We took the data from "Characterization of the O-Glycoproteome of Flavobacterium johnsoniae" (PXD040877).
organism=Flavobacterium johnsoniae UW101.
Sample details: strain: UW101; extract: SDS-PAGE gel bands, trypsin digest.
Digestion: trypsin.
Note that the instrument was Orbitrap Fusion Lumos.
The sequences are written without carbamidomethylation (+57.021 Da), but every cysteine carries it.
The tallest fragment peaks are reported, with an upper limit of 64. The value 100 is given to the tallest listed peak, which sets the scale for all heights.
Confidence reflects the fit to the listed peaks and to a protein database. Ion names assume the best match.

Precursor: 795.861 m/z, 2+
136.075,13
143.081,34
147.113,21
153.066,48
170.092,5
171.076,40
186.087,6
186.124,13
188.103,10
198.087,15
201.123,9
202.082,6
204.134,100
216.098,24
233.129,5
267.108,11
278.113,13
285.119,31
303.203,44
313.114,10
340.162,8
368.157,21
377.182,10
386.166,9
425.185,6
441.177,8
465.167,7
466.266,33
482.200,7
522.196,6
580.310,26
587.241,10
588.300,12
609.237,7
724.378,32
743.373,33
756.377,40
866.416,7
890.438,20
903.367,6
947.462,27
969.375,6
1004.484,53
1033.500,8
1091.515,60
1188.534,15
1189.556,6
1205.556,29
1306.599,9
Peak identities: 204.134 (y2); 1091.515 (y10); 1004.484 (y9); 153.066 (b2-18); 303.203 (y3); 171.076 (b2); 143.081 (a2); 466.266 (y4); 743.373 (y6); 285.119 (b3); 1205.556 (y11); 947.462 (y8); 580.310 (y5); 216.098 (internal NT); 147.113 (y1); 368.157 (b4-18); 890.438 (y7); 198.087 (internal NT-18); 1188.534 (y11-17); 278.113 (internal YN); 136.075 (Imm-Y); 186.124 (y2-18); 267.108 (b3-18); 377.182 (internal NYV); 188.103 (internal NT-28); 587.241 (b6); 1306.599 (y12); 386.166 (b4); 441.177 (internal YNY); 482.200 (b5-18); 186.087 (internal AN); 202.082 (internal NS)
Proposed peptide: (+42.01)-GANTNSGGFYNYVGK
Match probability: 0.85
Modified residues: acetylation on the N-terminus
Matched intensity: 82%
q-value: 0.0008
Protein match: Endonuclease/exonuclease/phosphatase (Fjoh_0074, A5FNW0)
Position in protein: 85-99
Species: Flavobacterium johnsoniae
Neutral mass: 1589.707 Da